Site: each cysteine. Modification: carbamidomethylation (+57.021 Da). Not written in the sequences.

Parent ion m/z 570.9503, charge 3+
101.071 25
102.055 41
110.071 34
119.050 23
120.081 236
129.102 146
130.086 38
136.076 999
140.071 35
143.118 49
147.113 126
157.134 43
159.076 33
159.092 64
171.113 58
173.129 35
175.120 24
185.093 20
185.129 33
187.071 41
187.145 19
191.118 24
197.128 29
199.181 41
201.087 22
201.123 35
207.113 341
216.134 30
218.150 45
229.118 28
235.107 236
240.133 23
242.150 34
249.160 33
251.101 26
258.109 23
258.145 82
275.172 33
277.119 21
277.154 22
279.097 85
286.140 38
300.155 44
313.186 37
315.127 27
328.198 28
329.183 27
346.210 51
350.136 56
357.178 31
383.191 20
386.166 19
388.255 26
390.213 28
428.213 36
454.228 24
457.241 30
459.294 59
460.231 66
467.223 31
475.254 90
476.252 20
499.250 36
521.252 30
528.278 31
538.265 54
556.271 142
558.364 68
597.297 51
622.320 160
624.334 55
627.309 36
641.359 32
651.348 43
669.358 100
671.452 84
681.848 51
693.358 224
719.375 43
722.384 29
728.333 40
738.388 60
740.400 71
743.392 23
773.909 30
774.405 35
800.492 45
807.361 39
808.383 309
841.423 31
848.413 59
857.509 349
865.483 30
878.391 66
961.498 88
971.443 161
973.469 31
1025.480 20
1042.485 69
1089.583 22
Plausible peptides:
  LGADAAGLAYDAFEQAK [0.99]
PTMs: none; Mass error: +1.8 ppm; Precursor neutral mass: 1709.829 Da
Peaks accounted for:
101.071  immonium Q
102.055  immonium E
120.081  immonium F
129.102  y1-H2O
130.086  y1-NH3
136.076  immonium Y
143.118  a2
147.113  y1
157.134  int LA-CO
159.076  int AD-CO
171.113  b2
185.129  int LA
187.071  int AD
201.123  y2-NH3
218.150  y2
242.150  b3
251.101  int YD-CO
258.109  int EQ
277.119  int FE
279.097  int YD
313.186  int AAGL
328.198  y3-H2O
329.183  y3-NH3
346.210  y3
350.136  int AYD
357.178  b4
428.213  b5
457.241  y4-H2O
475.254  y4
499.250  b6
528.278  a7
538.265  b7-H2O
556.271  b7
622.320  y5
641.359  a8
651.348  b8-H2O
669.358  b8
693.358  y6
722.384  b9-H2O
740.400  b9
808.383  y7
971.443  y8
1042.485  y9
Probably mixed in: YAIDASKLESELGWK/3 at m/z 570.63, with b2 235.107, y3 390.213, y6 719.375, y7 848.413, y8 961.498

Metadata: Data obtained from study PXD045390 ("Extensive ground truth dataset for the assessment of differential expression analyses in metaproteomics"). FASP (pure cultures, matrix 1) or S-Trap (matrices 2, 3) lysis and tryptic digestion, C18 desalting; peptides mixed at defined ratios; 1 µg on 75 cm C18 nanoLC, 140 min gradient, Orbitrap Exploris 480 DDA top15. Digestion was done with trypsin. Measured on Orbitrap Exploris 480 (HCD).